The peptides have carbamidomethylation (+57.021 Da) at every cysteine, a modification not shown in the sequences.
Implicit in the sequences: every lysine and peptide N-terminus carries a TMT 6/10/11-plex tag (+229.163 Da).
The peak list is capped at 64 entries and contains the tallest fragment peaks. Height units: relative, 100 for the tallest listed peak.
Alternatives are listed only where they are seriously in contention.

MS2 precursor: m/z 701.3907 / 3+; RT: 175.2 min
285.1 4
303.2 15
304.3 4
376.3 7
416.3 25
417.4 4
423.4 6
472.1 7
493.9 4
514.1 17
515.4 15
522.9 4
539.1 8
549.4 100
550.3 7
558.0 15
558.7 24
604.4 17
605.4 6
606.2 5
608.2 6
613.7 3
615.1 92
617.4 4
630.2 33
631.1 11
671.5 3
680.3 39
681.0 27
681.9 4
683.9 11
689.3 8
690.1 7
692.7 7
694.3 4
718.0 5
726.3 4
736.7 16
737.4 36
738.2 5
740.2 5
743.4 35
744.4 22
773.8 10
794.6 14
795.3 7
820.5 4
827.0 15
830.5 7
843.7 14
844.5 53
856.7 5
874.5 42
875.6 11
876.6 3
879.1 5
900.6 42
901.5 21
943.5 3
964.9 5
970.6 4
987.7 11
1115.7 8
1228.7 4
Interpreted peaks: y2 +QR at 303.2 | y3 +L at 416.3 | y4 +V at 515.4 | y5 +D at 630.2 | y6 +I at 743.4 | y7 +M at 874.5 | y8 +L at 987.7 | b3 +NM(+15.99)I at 604.4 | b5 +PE at 830.5 | b6 +L at 943.5 | b8 +TA at 1115.7 | b8++ at 558.7 | b9 +L at 1228.7 | b9++ at 615.1 | b10++ +M at 680.3 | b11++ +I at 737.4 | b12++ +D at 794.6 | b14++ +VL at 900.6 | y8-NH3 at 970.6 | b8-H2O++ at 549.4 | b10-H2O++ at 671.5 | y3 13C at 417.4 | b3 13C at 605.4 | y5 13C at 631.1 | y6 13C at 744.4 | y7 13C at 875.6
Suggested sequence: NM(+15.99)IPELTALMIDVLQR (near certain)
Theoretical neutral mass: 2101.1478 Da
Source protein: Clathrin heavy chain (PAPYR_10260, A0ABQ8U846)
Protein positions: 549-564
Organism: Paratrimastix pyriformis
Order not shown by the fragments: N1-I3, P4-E5, T7-A8, Q15-R16

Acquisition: The sample originates from Paratrimastix pyriformis. Recorded for this sample: material: cells; tmt channels: differential centrifugation subcellular fractions (LOPIT). Protease used: trypsin. Run on Orbitrap Fusion, fragmented with CID. Low-resolution MS/MS; allow 0.5 m/z on fragment masses.